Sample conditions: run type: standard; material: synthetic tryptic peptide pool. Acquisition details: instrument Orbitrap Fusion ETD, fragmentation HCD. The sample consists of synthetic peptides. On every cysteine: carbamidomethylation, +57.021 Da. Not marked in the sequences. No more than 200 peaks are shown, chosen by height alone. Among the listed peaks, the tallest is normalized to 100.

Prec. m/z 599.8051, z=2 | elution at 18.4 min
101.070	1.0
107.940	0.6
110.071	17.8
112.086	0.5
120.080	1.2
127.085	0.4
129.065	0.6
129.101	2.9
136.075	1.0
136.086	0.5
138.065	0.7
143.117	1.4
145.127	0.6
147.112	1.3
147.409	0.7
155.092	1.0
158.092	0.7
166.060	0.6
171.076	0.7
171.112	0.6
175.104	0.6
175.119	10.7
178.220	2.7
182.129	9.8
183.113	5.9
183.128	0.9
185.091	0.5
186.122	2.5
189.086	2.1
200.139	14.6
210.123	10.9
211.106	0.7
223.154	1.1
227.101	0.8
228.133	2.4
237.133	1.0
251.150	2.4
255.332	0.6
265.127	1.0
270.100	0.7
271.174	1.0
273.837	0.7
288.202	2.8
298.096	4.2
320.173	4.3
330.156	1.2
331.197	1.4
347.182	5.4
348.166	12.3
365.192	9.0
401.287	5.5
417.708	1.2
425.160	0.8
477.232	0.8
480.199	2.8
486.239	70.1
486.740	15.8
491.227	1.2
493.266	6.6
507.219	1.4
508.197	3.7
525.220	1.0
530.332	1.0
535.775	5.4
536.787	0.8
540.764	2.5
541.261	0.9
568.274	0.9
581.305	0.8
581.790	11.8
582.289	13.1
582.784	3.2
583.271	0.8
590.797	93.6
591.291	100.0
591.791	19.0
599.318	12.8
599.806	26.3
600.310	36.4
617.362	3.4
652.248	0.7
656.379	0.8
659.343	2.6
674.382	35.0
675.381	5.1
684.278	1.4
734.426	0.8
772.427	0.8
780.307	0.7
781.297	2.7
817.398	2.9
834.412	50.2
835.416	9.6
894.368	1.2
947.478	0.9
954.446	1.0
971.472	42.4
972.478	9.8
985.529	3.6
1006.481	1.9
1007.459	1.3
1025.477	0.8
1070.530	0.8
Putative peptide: QVHCGSEILR (secure)
Mods: only the fixed ones | Monoisotopic mass: 1197.5924 Da | Mass error: +2.7 ppm | Share of listed intensity explained: 84% | Bond coverage: 9 of 9 | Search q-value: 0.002 | Observed mass: 1197.596 Da | Stretches of unproven order: none
Peak assignments:
| m/z | ion |
|---|---|
| 101.070 | a1 |
| 110.071 | imm. H |
| 112.086 | imm. R-17 |
| 158.092 | y1-17 |
| 175.119 | y1 |
| 200.139 | a2 |
| 210.123 | b2-18 |
| 211.106 | b2-17 |
| 228.133 | b2 |
| 237.133 | int VH |
| 270.100 | int HC-28 |
| 271.174 | y2-17 |
| 288.202 | y2 |
| 298.096 | int HC |
| 347.182 | b3-18 |
| 348.166 | b3-17 |
| 365.192 | b3 |
| 401.287 | y3 |
| 417.708 | y7^2 |
| 477.232 | y8-18^2 |
| 486.239 | y8^2 |
| 486.740 | y8^2 M+1 |
| 507.219 | b4-18 |
| 508.197 | b4-17 |
| 525.220 | b4 |
| 530.332 | y4 |
| 535.775 | y9^2 |
| 590.797 | p-18^2 |
| 591.291 | p-17^2 |
| 591.791 | p-17^2 M+1 |
| 599.806 | p^2 |
| 600.310 | p^2 M+1 |
| 617.362 | y5 |
| 652.248 | b6-17 |
| 656.379 | y6-18 |
| 674.382 | y6 |
| 675.381 | y6 M+1 |
| 780.307 | b7-18 |
| 781.297 | b7-17 |
| 834.412 | y7 |
| 835.416 | y7 M+1 |
| 894.368 | b8-17 |
| 954.446 | y8-17 |
| 971.472 | y8 |
| 972.478 | y8 M+1 |
| 1006.481 | b9-18 |
| 1007.459 | b9-17 |
| 1070.530 | y9 |